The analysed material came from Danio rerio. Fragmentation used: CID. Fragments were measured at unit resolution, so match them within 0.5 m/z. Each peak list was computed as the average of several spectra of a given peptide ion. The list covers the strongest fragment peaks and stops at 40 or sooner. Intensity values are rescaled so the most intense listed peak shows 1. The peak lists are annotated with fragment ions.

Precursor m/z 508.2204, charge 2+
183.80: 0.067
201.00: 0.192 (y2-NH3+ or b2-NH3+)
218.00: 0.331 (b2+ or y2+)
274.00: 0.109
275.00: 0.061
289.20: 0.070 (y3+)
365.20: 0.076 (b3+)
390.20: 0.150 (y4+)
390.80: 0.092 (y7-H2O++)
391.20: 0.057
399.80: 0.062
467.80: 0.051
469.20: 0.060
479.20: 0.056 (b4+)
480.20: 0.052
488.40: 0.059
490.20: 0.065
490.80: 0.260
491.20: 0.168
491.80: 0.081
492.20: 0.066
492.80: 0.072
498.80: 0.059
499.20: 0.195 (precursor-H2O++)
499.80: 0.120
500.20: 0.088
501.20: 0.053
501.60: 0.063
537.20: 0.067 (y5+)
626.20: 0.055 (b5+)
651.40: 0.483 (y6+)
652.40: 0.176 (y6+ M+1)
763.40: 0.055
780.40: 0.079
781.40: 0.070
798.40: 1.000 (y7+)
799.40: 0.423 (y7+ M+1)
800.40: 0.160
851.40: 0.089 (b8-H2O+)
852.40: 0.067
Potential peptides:
  GC(+57.02)FNM(+15.99)TAAK	0.99
Modifications: carbamidomethylation on C2 and oxidation on M5 | Molecular formula: C41H66N12O14S2 | Order not fixed by the main ion series: G1-C2, A7-K9